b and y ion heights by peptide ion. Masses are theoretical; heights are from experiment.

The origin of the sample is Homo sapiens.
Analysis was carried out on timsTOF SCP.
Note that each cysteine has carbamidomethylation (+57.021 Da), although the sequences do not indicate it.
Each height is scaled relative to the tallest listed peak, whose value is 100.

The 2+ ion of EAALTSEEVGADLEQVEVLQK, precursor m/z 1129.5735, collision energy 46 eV
272.124 68 b3
275.171 44 y2
385.208 20 b4
388.255 92 y3
486.256 43 b5
487.324 56 y4
573.288 45 b6
616.366 52 y5
702.330 77 b7
715.435 20 y6
831.373 100 b8
843.493 34 y7
930.441 60 b9
972.536 29 y8
987.463 40 b10
1058.500 49 b11
1085.620 26 y9
1328.706 33 y12

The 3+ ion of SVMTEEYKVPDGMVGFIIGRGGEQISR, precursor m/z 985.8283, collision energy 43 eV
480.254 43 y9(2+)
548.238 95 b5
632.336 8 y5
744.918 68 y14(2+)
840.344 49 b7
944.989 71 y18(2+)
968.439 100 b8
994.523 97 y19(2+)
1140.102 8 y21(2+)

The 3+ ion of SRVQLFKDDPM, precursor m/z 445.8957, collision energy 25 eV
343.209 100 b3
471.267 43 b4
477.165 56 y4
487.775 66 b8(2+)
545.288 63 b9(2+)
546.773 29 y9(2+)
584.352 45 b5
593.814 66 b10(2+)
605.260 37 y5
731.420 31 b6
752.328 64 y6
974.542 13 b8
1089.569 28 b9

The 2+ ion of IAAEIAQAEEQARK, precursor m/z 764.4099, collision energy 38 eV
256.166 68 b3
374.251 52 y3
385.208 100 b4
498.292 67 b5
502.310 62 y4
569.329 73 b6
631.352 85 y5
760.395 100 y6
831.432 50 y7
959.490 51 y8
1030.528 57 y9
1143.612 36 y10

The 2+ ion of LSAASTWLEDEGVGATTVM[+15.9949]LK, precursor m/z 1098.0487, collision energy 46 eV
506.301 69 y4
531.277 85 b6
607.348 91 y5
708.396 64 y6
717.357 54 b7
836.455 100 y8
992.544 58 y10
1121.587 9 y11
1260.574 59 b12